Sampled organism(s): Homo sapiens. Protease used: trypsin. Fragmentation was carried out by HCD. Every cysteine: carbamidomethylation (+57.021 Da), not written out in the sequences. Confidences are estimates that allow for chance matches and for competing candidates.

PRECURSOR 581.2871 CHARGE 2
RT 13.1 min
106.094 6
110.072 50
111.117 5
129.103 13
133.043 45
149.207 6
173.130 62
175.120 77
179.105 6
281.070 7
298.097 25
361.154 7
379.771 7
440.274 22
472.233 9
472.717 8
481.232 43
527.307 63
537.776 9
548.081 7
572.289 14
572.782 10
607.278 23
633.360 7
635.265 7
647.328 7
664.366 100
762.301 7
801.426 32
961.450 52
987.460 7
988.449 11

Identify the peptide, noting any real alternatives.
{"SICHHSHKR": "very likely, 90%"}

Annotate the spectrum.
110.072: imm(H)
133.043: imm(C(cam))
173.130: a(2)
175.120: y(1)
298.097: int CH
361.154: b(3)
440.274: y(3)
472.717: y(7)-NH3^2+
481.232: y(7)^2+
527.307: y(4)
537.776: y(8)^2+
572.289: precursor-H2O^2+
572.782: precursor-NH3^2+
664.366: y(5)
801.426: y(6)
961.450: y(7)
987.460: b(8)

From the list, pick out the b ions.
b3 and b8.

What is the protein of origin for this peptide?
Rho GTPase-activating protein 17 (ARHGAP17, Q68EM7), residues 41 to 49.